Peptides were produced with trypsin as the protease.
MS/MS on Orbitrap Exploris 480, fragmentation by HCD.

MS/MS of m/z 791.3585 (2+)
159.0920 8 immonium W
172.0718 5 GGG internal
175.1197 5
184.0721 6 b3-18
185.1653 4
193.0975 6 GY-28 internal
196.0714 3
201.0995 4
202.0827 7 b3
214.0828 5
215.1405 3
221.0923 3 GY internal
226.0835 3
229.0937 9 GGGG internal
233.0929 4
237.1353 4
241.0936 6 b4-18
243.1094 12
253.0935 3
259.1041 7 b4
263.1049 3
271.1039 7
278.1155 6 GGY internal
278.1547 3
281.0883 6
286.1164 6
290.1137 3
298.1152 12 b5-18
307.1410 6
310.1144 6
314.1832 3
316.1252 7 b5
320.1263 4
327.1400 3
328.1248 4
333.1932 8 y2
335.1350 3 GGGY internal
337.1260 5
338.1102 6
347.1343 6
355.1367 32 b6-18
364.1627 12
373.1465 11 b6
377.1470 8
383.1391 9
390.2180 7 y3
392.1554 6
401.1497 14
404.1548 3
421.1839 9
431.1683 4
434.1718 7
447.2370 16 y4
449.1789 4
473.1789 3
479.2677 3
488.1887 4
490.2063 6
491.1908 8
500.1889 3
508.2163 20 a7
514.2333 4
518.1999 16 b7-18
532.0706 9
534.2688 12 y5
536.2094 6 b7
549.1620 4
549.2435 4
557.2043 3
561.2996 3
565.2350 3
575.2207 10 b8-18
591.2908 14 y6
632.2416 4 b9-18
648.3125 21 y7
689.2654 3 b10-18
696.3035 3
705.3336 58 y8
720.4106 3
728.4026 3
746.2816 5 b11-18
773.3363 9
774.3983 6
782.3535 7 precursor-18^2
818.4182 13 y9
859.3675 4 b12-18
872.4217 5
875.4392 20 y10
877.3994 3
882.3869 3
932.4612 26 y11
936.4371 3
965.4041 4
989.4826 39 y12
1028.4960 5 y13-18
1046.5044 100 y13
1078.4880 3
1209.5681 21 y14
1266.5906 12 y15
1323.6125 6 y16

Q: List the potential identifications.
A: SGGGGGYGGGGLGGGSGGWK
ID confidence: 99%
Other contenders: none close

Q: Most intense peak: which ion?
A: The peak at m/z 1046.5044 is the ion y13, which here means the last 13 residues (GGGGLGGGSGGWK), charge 1+.

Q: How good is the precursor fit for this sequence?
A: The error is +3.6 ppm, given a calculated m/z of 791.3557.

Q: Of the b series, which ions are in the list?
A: b3, b4, b5, b6 and b7.

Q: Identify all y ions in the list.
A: y2, y3, y4, y5, y6, y7, y8, y9, y10, y11, y12, y13, y14, y15 and y16.